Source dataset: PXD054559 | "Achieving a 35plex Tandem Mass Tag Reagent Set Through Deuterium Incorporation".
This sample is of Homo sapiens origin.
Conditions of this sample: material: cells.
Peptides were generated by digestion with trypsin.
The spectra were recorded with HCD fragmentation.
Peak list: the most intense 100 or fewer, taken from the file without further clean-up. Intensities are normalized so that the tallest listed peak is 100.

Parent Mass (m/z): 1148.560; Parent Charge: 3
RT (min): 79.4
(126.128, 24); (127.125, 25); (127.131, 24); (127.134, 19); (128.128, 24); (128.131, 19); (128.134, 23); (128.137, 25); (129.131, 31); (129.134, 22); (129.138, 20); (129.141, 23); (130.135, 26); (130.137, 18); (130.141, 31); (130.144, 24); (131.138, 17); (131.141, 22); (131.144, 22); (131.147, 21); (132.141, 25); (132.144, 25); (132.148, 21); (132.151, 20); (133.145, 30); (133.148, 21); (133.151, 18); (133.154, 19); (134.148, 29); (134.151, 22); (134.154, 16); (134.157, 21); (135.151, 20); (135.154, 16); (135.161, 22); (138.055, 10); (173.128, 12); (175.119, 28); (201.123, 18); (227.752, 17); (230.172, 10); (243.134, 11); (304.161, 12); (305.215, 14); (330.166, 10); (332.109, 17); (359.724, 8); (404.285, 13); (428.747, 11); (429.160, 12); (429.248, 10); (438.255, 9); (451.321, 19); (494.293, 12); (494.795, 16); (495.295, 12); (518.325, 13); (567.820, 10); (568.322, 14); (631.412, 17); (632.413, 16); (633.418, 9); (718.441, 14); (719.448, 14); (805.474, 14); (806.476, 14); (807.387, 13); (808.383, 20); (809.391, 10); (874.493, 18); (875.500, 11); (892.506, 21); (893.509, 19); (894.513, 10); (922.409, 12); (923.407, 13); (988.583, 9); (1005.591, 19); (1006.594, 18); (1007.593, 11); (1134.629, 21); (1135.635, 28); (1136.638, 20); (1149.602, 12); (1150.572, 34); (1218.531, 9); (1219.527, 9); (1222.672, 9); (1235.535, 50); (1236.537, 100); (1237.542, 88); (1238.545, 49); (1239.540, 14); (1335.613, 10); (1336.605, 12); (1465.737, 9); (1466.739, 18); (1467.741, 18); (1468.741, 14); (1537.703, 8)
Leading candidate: [+304.2071]-VNISSSLESEDISLETTVPTDDISSSEER, probability 99%
Chemical formula: C136[13C]7H236N34[15N]2O61 | Bond coverage: 14 of 28 | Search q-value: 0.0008 | Observed mass: 3442.658 Da
Matched peaks: 175.12 (y1) | 304.16 (y2) | 807.39 (y7) | 922.41 (y8) | 1235.54 (y11) | 404.29 (b1) | 518.33 (b2) | 631.41 (b3) | 718.44 (b4) | 805.47 (b5) | 892.51 (b6) | 1005.59 (b7) | 1134.63 (b8) | 1465.74 (b11) | 874.49 (b6-H2O) | 330.17 (internal SLE) | 332.11 (internal SED) | 429.16 (internal PTDD) | 305.22 (intact tag) | 126.13 (reporter ion) | 127.13 (reporter ion) | 127.13 (reporter ion) | 127.13 (reporter ion) | 128.13 (reporter ion) | 128.13 (reporter ion) | 128.13 (reporter ion) | 128.14 (reporter ion) | 129.13 (reporter ion) | 129.13 (reporter ion) | 129.14 (reporter ion) | 129.14 (reporter ion) | 130.14 (reporter ion) | 130.14 (reporter ion) | 130.14 (reporter ion) | 130.14 (reporter ion) | 131.14 (reporter ion) | 131.14 (reporter ion) | 131.14 (reporter ion) | 131.15 (reporter ion) | 132.14 (reporter ion) | 132.14 (reporter ion) | 132.15 (reporter ion) | 132.15 (reporter ion) | 133.15 (reporter ion) | 133.15 (reporter ion) | 133.15 (reporter ion) | 133.15 (reporter ion) | 134.15 (reporter ion) | 134.15 (reporter ion) | 134.15 (reporter ion) | 134.16 (reporter ion) | 135.15 (reporter ion) | 135.15 (reporter ion) | 135.16 (reporter ion) | 806.48 (b5 iso1) | 875.50 (b6-H2O iso1) | 893.51 (b6 iso1) | 894.51 (b6 iso2) | 923.41 (y8 iso1) | 1006.59 (b7 iso1) | 1007.59 (b7 iso2) | 1135.64 (b8 iso1) | 1136.64 (b8 iso2)